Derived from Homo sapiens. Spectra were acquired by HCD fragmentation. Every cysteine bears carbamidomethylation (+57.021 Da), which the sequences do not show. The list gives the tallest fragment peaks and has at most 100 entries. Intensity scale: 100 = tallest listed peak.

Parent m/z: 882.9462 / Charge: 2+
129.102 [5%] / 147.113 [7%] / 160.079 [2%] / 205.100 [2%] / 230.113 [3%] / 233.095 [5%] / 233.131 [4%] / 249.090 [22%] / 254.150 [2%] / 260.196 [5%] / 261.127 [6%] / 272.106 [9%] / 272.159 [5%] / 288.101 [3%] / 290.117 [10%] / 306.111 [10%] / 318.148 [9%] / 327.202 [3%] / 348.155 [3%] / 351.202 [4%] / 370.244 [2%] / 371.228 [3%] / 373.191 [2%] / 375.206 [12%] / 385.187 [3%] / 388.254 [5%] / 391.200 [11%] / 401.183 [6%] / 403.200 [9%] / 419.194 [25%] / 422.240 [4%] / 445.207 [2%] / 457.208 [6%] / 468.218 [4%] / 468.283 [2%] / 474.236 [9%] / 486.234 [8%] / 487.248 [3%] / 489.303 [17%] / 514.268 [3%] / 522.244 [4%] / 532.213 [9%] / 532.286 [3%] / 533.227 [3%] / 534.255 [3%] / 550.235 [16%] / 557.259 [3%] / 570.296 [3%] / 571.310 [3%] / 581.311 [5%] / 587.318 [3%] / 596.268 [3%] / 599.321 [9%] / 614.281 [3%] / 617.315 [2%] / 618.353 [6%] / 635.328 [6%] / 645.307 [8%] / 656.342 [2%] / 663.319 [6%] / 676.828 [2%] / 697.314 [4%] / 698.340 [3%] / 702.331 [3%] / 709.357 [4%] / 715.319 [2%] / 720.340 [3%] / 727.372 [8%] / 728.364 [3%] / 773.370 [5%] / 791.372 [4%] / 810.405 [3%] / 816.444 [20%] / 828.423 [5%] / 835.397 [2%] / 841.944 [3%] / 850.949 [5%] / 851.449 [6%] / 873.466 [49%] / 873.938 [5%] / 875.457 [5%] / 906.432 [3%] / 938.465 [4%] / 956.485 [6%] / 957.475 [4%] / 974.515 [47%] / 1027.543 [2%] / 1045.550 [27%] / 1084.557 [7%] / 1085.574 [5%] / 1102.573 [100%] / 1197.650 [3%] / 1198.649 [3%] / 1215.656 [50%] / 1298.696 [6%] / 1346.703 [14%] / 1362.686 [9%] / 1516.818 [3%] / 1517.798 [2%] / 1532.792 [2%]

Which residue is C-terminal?
Lysine (K).

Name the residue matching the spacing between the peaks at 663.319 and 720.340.
The residue mass of glycine (G) is 57.021, which matches the gap of 57.021.

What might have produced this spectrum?
1. M[+15.9949]TGLMLGATGPTETQIK 0.95

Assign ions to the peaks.
147.113  y1
260.196  y2
388.254  y3
489.303  y4
816.444  y7
873.466  y8
974.515  y9
1045.550  y10
1102.573  y11
1215.656  y12
1346.703  y13
249.090  b2
306.111  b3
419.194  b4
550.235  b5
663.319  b6
720.340  b7
791.372  b8
129.102  y1-H2O
370.244  y3-H2O
371.228  y3-NH3
1027.543  y10-H2O
1084.557  y11-H2O
1197.650  y12-H2O
599.321  y12-H2O^2
288.101  b3-H2O
401.183  b4-H2O
486.234  b5-CH4SO
645.307  b6-H2O
656.342  b7-CH4SO
702.331  b7-H2O
773.370  b8-H2O
828.423  b9-CH4SO
391.200  a4
522.244  a5
635.328  a6
850.949  precursor-CH4SO^2
873.938  precursor-H2O^2
230.113  int. TQ
254.150  int. TGL-H2O
272.159  int. TGL
373.191  int. MLGA
403.200  int. TGLM
557.259  int. PTETQ
851.449  precursor-CH4SO^2 isotope
1198.649  y12-H2O isotope

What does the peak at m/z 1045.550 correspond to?
mz=1045.550; ion=y10; description=the last 10 residues (ATGPTETQIK), charge 1+

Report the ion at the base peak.
The peak at m/z 1102.573 is assigned to y11, which represents the last 11 residues (GATGPTETQIK), charge 1+.